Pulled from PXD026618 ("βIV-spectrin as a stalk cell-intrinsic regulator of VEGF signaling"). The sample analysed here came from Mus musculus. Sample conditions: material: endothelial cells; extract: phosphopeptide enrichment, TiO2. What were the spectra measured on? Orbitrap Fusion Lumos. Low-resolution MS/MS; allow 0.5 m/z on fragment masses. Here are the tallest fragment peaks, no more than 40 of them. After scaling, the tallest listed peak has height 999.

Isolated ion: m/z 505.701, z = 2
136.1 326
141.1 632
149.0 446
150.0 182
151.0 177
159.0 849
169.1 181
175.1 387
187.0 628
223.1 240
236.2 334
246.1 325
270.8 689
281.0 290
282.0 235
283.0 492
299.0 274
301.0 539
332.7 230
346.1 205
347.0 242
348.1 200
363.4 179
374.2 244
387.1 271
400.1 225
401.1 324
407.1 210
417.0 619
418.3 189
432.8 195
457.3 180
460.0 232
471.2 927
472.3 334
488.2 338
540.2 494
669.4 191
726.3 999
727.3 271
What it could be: {"GEGES[Phospho]PQAR": 0.99}
Mods: phosphorylation on S5
Calculated mass: 1009.3866 Da
Neutral mass: 1009.387 Da
Order not fixed by the main ion series: G1-E2, G3-S5
Fragment ions:
m/z 159.0: a2
m/z 169.1: b2-H2O
m/z 175.1: y1
m/z 187.0: b2
m/z 236.2: y4^2+
m/z 246.1: y2
m/z 270.8: y5-H3PO4^2+
m/z 374.2: y3
m/z 471.2: y4
m/z 472.3: y4 iso1
m/z 540.2: b5
m/z 669.4: y6-H3PO4
m/z 726.3: y7-H3PO4
m/z 727.3: y7-H3PO4 iso1